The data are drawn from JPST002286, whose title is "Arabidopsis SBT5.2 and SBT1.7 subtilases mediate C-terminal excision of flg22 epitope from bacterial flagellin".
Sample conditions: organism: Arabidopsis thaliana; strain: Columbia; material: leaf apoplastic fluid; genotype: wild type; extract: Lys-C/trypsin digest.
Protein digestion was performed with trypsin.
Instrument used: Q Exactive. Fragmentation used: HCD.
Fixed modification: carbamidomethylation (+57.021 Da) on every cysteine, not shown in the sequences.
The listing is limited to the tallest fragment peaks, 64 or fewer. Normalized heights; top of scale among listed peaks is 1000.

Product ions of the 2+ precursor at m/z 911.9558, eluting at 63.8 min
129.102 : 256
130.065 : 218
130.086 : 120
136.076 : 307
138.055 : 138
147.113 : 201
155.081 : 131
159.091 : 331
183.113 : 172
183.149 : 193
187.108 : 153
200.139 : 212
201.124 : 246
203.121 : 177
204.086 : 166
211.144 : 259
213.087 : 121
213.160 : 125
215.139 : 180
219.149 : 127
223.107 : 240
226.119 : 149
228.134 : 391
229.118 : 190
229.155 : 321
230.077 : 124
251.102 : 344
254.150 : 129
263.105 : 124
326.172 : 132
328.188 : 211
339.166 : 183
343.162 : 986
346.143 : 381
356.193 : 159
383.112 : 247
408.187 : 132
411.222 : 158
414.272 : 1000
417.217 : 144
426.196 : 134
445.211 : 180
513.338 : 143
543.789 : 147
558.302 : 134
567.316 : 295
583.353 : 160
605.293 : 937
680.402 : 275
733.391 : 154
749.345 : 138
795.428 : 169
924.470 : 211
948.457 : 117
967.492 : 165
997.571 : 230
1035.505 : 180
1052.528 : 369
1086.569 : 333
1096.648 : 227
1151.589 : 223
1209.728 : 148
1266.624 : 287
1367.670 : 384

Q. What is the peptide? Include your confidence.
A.
- LNDLTDVQEDIGTYVK [99%]

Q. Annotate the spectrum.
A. 343.162 (b3), 228.134 (b2), 1367.670 (y12), 1052.528 (y9), 229.155 (y2-17), 136.076 (imm Y), 567.316 (y5), 1266.624 (y11), 680.402 (y6), 129.102 (y1-18), 1151.589 (y10), 200.139 (a2), 924.470 (y8), 147.113 (y1), 1035.505 (y9-17), 795.428 (y7), 130.086 (y1-17)

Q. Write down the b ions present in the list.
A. b2 and b3.

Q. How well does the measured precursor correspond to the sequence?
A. Calc. m/z 911.9571, error -1.4 ppm.

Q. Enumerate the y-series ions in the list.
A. y1, y5, y6, y7, y8, y9, y10, y11 and y12.